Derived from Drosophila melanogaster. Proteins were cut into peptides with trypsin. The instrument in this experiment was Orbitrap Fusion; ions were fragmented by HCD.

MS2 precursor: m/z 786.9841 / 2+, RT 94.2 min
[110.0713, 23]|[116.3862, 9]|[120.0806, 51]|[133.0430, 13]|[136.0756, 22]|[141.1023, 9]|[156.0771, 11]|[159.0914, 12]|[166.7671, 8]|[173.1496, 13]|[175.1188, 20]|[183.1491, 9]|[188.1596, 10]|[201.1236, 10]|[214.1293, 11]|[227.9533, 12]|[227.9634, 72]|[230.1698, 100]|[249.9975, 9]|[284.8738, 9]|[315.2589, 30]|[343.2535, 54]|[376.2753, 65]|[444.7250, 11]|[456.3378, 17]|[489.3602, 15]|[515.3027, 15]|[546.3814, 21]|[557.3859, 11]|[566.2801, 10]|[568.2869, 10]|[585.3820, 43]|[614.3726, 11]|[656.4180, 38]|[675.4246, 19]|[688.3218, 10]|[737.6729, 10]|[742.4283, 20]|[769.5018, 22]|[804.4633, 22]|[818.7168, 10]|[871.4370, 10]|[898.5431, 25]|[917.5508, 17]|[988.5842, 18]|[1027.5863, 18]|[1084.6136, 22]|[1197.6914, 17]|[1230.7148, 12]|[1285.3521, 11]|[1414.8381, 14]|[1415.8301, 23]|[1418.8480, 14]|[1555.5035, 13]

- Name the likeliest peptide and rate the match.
  1) (tmt)-LLEAIEEGIK(tmt) (99%)

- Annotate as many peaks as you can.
  230.1698 = cleaved tag; 315.2589 = a1; 343.2535 = b1; 376.2753 = y1; 456.3378 = b2; 489.3602 = y2; 546.3814 = y3; 557.3859 = a3; 585.3820 = b3; 656.4180 = b4; 675.4246 = y4; 769.5018 = b5; 804.4633 = y5; 898.5431 = b6; 917.5508 = y6; 988.5842 = y7; 1027.5863 = b7; 1084.6136 = b8; 1197.6914 = b9; 1230.7148 = y9

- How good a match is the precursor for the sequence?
  -0.2 ppm, based on a calculated m/z of 786.9843.

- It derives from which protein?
  Long-chain-fatty-acid--CoA ligase heimdall (hll, Q9V3U0), residues 618 to 627.

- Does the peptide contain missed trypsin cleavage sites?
  No, none.